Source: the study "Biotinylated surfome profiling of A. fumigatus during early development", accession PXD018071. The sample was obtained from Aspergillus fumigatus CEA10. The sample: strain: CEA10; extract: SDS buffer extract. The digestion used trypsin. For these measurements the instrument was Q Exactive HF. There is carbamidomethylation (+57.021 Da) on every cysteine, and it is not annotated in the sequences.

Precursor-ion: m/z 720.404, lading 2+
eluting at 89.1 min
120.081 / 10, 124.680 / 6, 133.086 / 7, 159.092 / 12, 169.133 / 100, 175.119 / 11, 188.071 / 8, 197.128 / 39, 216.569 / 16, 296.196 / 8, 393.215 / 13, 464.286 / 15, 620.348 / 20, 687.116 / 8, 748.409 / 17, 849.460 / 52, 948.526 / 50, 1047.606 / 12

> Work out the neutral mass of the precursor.
1438.793 Da; that is (m/z − 1.00728) times 2.

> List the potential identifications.
1. [Gln->pyro-Glu]-QALPVVTQGQLFR	99%

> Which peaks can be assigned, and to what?
175.119 -> y1 +R, 620.348 -> y5, 748.409 -> y6 +Q, 849.460 -> y7 +T, 948.526 -> y8 +V, 1047.606 -> y9 +V, 393.215 -> b4, 169.133 -> internal-PV-CO, 197.128 -> internal-PV, 296.196 -> internal-PVV, 120.081 -> Imm-F

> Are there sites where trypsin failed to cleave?
None.

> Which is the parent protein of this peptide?
Woronin body major protein hexA (hexA, Q4WUL0), residues 488 to 500.

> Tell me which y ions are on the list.
y1, y5, y6, y7, y8 and y9.

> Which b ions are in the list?
b4.